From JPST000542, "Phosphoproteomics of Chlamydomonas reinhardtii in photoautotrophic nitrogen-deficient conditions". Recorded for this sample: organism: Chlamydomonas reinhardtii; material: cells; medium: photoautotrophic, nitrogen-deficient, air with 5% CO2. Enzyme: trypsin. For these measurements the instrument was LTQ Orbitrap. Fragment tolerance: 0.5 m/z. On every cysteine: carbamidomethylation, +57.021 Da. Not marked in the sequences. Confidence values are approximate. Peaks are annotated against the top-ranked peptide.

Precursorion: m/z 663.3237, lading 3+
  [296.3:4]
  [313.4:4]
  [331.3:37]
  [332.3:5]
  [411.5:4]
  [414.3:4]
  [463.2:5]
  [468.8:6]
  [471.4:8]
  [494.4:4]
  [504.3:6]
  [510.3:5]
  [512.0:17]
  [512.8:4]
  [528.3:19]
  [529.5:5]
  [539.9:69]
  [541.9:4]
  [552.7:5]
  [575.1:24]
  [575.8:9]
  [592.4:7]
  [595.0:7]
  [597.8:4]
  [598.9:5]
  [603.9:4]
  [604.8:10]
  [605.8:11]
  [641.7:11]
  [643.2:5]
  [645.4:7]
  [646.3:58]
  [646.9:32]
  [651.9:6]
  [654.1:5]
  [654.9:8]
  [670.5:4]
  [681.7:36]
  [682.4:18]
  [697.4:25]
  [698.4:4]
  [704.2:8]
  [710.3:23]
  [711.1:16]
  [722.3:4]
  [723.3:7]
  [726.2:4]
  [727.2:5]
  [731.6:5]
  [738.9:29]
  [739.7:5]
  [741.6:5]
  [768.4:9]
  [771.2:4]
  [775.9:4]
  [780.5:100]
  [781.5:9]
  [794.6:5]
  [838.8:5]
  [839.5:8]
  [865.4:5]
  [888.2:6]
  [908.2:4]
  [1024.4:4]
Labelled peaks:
331.3	y3
414.3	y4-H3PO4
468.8	b13++
471.4	y5-H3PO4
510.3	b7
528.3	y6-H3PO4
529.5	y6-H3PO4 isotope
539.9	b15++
575.8	b16++
646.3	b18++
670.5	y8-H3PO4
681.7	b19++
697.4	y7
698.4	y7 isotope
710.3	b20++
738.9	b21++
768.4	y8
780.5	b22-H3PO4++
794.6	b11
839.5	y9
Candidate: GPAGGVAAAAAAAAAAAAAGGT(ph)PSK (95%)
Mods: phosphorylation on T22
Formula: C80H135N26O31P
Calculated monoisotopic mass: 1986.9524 Da
Explained intensity: 59%
Backbone bonds with an ion: 11 of 24
Stretches of unproven order: G1-A7, P23-K25